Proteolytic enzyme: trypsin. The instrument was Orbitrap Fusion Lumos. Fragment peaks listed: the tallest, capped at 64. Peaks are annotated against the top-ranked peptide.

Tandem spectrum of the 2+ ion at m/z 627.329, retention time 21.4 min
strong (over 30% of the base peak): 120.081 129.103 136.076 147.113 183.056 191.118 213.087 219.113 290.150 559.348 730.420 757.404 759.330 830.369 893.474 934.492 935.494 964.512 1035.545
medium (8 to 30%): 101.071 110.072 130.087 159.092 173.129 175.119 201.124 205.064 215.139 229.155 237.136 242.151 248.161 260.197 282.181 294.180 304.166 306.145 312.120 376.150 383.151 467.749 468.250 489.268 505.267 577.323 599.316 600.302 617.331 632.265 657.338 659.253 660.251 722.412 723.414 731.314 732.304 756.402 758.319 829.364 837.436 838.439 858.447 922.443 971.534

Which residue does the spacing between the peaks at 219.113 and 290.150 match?
Gap: 71.037 | Match: alanine (A) | Residue mass: 71.037

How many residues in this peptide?
The peptide has 11 residues.

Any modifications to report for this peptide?
None.

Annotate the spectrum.
147.113: y1 | 260.197: y2 | 489.268: y4 | 617.331: y5 | 893.474: y7 | 964.512: y8 | 1035.545: y9 | 219.113: b2 | 290.150: b3 | 129.103: y1-H2O | 130.087: y1-NH3 | 599.316: y5-H2O | 600.302: y5-NH3 | 191.118: a2 | 242.151: int. LQ | 306.145: int. AAY | 101.071: Q immonium | 120.081: F immonium | 136.076: Y immonium

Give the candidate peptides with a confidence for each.
AFAAYLQNDLK (very strong, 99%)

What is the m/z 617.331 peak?
m/z 617.331 is assigned as y5, that is, the last 5 residues (QNDLK), charge 1+.

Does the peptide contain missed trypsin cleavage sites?
None were missed.

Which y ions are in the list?
y1, y2, y4, y5, y7, y8 and y9.

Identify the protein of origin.
Long-chain-fatty-acid--CoA ligase (VC_1985, Q9KQL3), residues 60 to 70.